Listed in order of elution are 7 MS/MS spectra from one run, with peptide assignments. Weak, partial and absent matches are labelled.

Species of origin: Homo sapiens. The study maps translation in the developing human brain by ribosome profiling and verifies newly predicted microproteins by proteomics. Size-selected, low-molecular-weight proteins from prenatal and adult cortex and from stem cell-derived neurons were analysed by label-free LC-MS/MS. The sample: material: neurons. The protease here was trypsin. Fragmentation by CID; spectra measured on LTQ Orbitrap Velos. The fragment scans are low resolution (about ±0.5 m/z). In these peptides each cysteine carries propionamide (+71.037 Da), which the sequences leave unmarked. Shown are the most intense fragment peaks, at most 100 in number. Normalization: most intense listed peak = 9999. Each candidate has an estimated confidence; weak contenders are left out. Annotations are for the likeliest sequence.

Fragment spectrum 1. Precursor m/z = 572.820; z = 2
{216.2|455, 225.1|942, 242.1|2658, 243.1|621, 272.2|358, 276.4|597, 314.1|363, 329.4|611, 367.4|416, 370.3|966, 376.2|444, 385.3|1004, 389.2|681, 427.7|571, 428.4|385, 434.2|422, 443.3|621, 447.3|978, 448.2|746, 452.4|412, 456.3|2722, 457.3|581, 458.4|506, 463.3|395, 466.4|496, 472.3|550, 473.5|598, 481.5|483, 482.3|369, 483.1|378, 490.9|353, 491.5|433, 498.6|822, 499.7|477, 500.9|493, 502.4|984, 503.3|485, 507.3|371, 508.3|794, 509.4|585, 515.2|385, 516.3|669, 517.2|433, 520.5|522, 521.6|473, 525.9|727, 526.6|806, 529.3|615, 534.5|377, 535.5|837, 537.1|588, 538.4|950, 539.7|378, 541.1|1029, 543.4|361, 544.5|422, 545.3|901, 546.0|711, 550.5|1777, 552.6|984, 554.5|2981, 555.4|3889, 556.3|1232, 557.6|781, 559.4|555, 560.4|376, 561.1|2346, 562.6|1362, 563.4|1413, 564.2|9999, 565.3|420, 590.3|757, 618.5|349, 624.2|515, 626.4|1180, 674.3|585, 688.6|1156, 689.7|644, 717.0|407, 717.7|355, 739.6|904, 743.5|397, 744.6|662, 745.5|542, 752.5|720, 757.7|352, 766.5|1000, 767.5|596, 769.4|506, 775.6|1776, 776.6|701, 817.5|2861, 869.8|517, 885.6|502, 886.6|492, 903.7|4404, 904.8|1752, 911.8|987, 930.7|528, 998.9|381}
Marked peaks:
ion	m/z
y2 +TR	276.4
y3 +L	389.2
y4 +L	502.4
y6 +GE	688.6
y7 +S	775.6
y8 +Q	903.7
b2 +LQ	242.1
b3 +Q	370.3
y8-H2O	885.6
b2-NH3	225.1
b6-NH3	626.4
b7-NH3	739.6
p-H2O^2	564.2
y6 isotope	689.7
y7 isotope	776.6
y8 isotope	904.8
Possible identities:
1. LQQSGELLTR - 0.99

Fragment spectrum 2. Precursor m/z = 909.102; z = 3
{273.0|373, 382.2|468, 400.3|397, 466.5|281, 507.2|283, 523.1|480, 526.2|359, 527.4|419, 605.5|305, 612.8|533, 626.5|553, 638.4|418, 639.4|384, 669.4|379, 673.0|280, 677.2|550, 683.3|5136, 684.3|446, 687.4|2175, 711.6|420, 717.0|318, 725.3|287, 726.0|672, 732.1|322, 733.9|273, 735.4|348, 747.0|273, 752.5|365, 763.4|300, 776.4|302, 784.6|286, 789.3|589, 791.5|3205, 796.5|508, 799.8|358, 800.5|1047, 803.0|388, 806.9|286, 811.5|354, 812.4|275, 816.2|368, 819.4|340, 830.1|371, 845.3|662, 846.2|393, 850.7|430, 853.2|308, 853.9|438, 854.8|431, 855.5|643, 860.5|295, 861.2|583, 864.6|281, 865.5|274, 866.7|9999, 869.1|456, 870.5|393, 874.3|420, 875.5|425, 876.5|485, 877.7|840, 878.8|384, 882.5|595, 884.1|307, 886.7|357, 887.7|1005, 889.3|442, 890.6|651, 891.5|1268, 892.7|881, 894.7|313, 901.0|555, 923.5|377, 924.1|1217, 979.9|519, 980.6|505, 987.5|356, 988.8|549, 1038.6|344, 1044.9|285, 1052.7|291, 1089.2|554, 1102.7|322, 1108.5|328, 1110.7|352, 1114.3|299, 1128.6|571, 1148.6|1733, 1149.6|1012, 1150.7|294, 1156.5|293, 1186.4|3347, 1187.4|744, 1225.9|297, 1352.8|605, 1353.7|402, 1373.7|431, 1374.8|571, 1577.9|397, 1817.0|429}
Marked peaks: -
Possible identities: unknown

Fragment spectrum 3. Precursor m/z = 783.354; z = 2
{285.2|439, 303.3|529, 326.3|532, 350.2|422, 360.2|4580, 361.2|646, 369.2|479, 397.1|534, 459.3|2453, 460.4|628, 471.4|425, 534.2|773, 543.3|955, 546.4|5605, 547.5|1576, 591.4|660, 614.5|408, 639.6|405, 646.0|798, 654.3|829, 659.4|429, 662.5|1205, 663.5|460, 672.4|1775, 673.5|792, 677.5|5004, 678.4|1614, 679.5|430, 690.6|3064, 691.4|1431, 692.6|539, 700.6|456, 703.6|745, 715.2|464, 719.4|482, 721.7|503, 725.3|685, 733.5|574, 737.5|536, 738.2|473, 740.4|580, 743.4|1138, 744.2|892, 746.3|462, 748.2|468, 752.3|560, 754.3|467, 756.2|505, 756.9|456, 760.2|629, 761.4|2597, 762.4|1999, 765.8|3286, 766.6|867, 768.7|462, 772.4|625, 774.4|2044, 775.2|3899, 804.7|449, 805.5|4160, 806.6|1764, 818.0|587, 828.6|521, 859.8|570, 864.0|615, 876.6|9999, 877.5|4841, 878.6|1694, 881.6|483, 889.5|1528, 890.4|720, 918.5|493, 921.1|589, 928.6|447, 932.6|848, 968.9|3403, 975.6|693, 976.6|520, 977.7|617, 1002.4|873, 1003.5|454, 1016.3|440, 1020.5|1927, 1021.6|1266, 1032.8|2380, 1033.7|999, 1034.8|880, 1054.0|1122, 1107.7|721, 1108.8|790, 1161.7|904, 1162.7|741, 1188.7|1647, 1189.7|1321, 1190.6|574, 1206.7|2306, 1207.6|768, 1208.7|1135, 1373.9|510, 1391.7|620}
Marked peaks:
ion	m/z
y2 +QR	303.3
y3 +G	360.2
y4 +V	459.3
y5 +S	546.4
y6 +M	677.5
y7 +Q	805.5
y8 +A	876.6
y9 +V	975.6
y10 +G	1032.8
y11 +E	1161.7
y12^2 +E	646.0
b4	534.2
b5 +G	591.4
b7 +VA	761.4
b8 +Q	889.5
b9 +M	1020.5
b11 +SV	1206.7
b13 +GQ	1391.7
y6-H2O	659.4
b6-H2O	672.4
b7-H2O	743.4
b9-H2O	1002.4
b11-H2O	1188.7
a6	662.5
p-H2O^2	774.4
y3 isotope	361.2
y4 isotope	460.4
y5 isotope	547.5
b6-H2O isotope	673.5
y6 isotope	678.4
y7 isotope	806.6
y8 isotope	877.5
b8 isotope	890.4
y9 isotope	976.6
b9 isotope	1021.6
y10 isotope	1033.7
y11 isotope	1162.7
b11-H2O isotope	1189.7
b11 isotope	1207.6
Possible identities:
1. GW(diox)EEGVAQMSVGQR - 0.85
2. anything else - 0.15

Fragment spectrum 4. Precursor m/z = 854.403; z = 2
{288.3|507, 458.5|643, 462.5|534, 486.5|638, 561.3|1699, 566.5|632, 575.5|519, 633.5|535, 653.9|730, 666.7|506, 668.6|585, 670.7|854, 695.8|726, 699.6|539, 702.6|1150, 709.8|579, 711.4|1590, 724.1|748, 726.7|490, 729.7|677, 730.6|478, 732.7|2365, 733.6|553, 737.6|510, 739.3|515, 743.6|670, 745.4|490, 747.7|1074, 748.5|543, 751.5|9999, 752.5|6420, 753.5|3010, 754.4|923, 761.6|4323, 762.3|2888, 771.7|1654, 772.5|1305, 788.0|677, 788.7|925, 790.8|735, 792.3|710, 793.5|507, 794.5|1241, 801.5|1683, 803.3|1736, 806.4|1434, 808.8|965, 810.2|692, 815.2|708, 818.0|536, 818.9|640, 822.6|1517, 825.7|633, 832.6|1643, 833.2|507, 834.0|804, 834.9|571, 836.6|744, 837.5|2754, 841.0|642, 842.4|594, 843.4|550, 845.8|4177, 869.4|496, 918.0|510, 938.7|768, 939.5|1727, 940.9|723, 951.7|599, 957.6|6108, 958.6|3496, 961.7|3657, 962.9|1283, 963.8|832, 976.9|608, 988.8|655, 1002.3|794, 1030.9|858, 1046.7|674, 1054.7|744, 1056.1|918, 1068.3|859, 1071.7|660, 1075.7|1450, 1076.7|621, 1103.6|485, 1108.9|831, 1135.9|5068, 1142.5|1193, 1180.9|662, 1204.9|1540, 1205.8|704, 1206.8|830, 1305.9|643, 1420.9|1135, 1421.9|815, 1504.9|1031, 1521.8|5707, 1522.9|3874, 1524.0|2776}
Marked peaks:
ion	m/z
y3 +TPA	288.3
y6 +ETD	633.5
y9 +PIN	957.6
b4	566.5
b6 +GQ	751.5
b8 +PI	961.7
b9 +N	1075.7
b11 +ET	1305.9
b12 +D	1420.9
b13 +T	1521.8
b13^2	761.6
y5-H2O	486.5
y9-H2O	939.5
p-H2O^2	845.8
y9 isotope	958.6
b8 isotope	962.9
b9 isotope	1076.7
b12 isotope	1421.9
b13 isotope	1522.9
Possible identities:
1. FRFDGQPINETDTPA - 0.99

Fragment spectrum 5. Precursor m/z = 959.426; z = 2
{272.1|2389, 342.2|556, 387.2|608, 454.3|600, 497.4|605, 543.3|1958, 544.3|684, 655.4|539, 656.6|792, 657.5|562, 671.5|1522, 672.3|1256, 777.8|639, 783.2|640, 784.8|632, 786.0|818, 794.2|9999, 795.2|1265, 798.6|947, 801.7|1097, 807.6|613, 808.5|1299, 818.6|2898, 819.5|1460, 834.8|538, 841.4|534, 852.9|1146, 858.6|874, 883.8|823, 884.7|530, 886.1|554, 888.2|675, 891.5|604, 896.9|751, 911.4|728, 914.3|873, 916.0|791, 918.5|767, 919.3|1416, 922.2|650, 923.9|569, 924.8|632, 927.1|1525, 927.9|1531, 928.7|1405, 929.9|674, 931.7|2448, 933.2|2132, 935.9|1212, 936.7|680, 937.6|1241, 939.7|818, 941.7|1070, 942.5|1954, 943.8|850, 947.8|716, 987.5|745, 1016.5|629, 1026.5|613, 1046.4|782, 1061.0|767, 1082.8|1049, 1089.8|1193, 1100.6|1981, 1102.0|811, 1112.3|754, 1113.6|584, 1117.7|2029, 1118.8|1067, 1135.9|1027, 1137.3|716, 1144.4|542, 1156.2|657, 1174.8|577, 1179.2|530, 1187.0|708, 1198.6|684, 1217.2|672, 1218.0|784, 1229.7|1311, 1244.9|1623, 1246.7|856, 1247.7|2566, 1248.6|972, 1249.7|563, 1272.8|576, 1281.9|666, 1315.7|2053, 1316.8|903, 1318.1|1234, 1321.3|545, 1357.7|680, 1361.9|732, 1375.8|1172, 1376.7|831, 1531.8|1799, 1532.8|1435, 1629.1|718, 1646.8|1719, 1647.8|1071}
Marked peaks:
ion	m/z
y2 +PR	272.1
y3 +D	387.2
y5 +GV	543.3
y6 +Q	671.5
y7 +F	818.6
y8 +L	931.7
y10 +GE	1117.7
y11 +E	1246.7
y12 +D	1361.9
y14^2 +PQ	794.2
b9	987.5
b10 +L	1100.6
b11 +F	1247.7
b12 +Q	1375.8
b14 +GV	1531.8
b15 +D	1646.8
b6-NH3	655.4
b8-NH3	841.4
b12-H2O	1357.7
b7 or y7-NH3	801.7
b8 or y15^2	858.6
y11-NH3 or b11-H2O	1229.7
y5 isotope	544.3
y7 isotope	819.5
y10 isotope	1118.8
b11 isotope	1248.6
b12 isotope	1376.7
b14 isotope	1532.8
b15 isotope	1647.8
Possible identities:
1. N(deam)SEPQDEGELFQGVDPR - 0.85
2. NSEPQ(deam)DEGELFQGVDPR - 0.10
The peaks do not settle the modification site.

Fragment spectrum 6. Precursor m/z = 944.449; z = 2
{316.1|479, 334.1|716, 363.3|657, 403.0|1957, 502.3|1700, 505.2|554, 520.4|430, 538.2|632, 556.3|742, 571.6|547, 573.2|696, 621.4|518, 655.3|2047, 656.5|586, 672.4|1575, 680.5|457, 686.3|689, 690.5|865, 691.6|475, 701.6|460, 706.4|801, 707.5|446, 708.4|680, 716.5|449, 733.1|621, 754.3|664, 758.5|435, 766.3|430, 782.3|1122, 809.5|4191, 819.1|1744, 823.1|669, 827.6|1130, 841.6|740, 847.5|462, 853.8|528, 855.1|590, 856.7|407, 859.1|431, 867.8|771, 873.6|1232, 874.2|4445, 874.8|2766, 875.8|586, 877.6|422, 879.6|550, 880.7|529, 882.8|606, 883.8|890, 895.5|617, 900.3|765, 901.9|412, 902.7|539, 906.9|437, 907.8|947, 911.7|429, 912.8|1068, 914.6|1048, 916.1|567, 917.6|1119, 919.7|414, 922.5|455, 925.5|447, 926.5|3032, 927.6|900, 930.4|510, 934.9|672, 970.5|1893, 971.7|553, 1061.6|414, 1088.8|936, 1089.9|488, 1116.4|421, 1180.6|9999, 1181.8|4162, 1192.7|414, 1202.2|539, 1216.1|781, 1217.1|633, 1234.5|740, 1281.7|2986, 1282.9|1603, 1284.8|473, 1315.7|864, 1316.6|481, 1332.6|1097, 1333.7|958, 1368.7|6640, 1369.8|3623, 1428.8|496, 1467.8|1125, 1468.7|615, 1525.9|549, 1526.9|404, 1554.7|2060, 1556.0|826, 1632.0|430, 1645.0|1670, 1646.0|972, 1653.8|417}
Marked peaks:
ion	m/z
y3 +SEK	363.3
y5 +YE	655.3
y6 +V	754.3
y8 +SE	970.5
y10 +PI	1180.6
y11 +T	1281.7
y12 +S	1368.7
y13 +V	1467.8
y14 +S	1554.7
y15 +V	1653.8
y15^2	827.6
b3 +SM(ox)V	334.1
b5 +SV	520.4
b7 +ST	708.4
b14	1525.9
b5-H2O	502.3
b7-H2O	690.5
y5 isotope	656.5
b7-H2O isotope	691.6
y8 isotope	971.7
y10 isotope	1181.8
y11 isotope	1282.9
y12 isotope	1369.8
y13 isotope	1468.7
b14 isotope	1526.9
Possible identities:
1. SM(ox)VSVSTPISEVYESEK - 0.99

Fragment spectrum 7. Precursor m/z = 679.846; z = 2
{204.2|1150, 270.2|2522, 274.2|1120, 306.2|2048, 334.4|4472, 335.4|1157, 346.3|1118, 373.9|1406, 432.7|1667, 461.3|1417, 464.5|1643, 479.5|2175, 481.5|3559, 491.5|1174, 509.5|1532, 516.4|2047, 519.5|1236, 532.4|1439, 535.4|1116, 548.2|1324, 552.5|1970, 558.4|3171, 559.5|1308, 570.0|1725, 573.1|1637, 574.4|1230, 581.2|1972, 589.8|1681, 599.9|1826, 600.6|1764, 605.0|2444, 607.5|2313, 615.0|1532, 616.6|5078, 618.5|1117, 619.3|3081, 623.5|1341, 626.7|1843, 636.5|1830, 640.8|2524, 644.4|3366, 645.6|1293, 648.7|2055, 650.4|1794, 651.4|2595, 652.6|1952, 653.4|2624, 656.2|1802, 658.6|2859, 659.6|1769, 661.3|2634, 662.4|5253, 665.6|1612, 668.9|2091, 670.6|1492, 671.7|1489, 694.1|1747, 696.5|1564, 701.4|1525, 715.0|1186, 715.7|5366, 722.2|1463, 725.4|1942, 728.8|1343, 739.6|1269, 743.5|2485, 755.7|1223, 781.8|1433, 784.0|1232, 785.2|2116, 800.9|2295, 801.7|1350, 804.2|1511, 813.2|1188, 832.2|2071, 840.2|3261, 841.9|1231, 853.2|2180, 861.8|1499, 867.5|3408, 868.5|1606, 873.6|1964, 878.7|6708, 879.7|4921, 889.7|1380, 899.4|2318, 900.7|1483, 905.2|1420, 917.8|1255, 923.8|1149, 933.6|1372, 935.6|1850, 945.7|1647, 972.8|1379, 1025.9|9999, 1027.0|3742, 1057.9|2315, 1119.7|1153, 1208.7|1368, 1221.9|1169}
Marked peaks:
ion	m/z
y2 +GK	204.2
y5 +EII	559.5
y6 +G	616.6
y7 +V	715.7
y8 +Y	878.7
y9 +F	1025.9
b2 +M(ox)W	334.4
b3 +F	481.5
b4 +Y	644.4
b5 +V	743.5
y9 isotope	1027.0
Possible identities:
1. M(ox)WFYVGEIIGK - 0.98